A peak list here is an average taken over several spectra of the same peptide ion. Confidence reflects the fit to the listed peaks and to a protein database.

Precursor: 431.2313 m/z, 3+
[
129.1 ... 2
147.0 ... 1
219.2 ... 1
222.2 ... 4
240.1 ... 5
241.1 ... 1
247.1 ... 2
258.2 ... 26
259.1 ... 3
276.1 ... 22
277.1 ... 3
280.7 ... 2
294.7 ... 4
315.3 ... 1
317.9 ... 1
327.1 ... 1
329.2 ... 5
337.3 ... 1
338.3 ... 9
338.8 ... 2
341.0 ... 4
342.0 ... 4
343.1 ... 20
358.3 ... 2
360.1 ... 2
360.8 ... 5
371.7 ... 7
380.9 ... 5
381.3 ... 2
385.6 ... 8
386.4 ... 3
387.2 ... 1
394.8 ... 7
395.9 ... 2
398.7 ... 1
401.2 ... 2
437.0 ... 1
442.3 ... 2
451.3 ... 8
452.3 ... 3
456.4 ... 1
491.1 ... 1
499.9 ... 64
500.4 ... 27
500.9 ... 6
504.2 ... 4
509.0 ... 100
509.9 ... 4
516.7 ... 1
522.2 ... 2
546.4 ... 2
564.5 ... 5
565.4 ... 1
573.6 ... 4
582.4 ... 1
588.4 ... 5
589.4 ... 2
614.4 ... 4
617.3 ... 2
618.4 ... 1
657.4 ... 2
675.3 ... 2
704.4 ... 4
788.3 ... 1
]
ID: RFFHSIIDEK, 0.99
PTMs: none
Formula: C60H90N16O16
Intensity explained: 60%
Bond coverage: 4 of 9
From protein: Putative glutathione S-transferase C460.02c (SPBC460.02c, B5BP46)
Position in protein: 173-182
Residues the ladder does not order: R1-H4, I7-D8, E9-K10
Ions assigned:
258.2: y2-H2O
276.1: y2
338.3: b5++
385.6: b6-H2O++
394.8: b6++
451.3: b3 or b7++
499.9: b8-H2O++
504.2: y4
509.0: b8++
588.4: b4
589.4: b4 isotope
657.4: b5-H2O
675.3: b5
704.4: y6

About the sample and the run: The specimen is from Schizosaccharomyces pombe. Spectra were acquired by CID fragmentation. Fragment m/z values are accurate only to about 0.5.